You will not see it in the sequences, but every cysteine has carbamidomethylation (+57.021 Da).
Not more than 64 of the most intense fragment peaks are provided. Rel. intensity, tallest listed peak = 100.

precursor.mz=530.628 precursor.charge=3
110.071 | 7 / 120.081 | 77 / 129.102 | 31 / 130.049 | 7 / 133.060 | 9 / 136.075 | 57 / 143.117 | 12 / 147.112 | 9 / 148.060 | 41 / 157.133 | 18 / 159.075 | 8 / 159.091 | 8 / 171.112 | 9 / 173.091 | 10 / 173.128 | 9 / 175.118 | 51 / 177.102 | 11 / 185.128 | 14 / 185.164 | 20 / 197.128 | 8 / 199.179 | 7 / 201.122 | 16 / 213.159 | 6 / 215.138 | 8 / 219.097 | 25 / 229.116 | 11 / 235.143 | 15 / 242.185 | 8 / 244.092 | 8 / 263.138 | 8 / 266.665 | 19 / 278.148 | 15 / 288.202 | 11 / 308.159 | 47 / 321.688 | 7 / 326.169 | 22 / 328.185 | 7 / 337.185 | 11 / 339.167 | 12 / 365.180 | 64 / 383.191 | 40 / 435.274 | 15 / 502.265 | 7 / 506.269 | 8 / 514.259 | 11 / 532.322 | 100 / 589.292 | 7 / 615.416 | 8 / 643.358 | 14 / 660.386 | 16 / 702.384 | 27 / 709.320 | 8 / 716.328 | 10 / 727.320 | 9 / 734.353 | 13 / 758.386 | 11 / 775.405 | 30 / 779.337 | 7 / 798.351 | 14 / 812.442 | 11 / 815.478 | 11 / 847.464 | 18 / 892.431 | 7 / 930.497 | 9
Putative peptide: LKEMSLLDQPFIR (firm, 99%)
Mods: none; Elemental formula: C72H120N18O20S; Monoisotopic mass: 1588.8647 Da; Share of listed intensity explained: 36%; Measured neutral mass: 1588.862 Da; Stretches of unproven order: L1-K2, E3-M4
Ion assignments: 120.081 [imm(F)], 175.118 [y1], 242.185 [b2], 266.665 [y4^2+], 288.202 [y2], 435.274 [y3], 502.265 [b4], 532.322 [y4], 589.292 [b5], 643.358 [y5-17], 660.386 [y5], 702.384 [b6], 758.386 [y6-17], 775.405 [y6], 815.478 [b7], 930.497 [b8]

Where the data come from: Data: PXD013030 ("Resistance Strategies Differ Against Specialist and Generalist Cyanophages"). Recorded for this sample: organism: Synechococcus; treatment: cyanophage infection. The enzyme used for digestion was trypsin. Instrument: Q Exactive; fragmentation: HCD.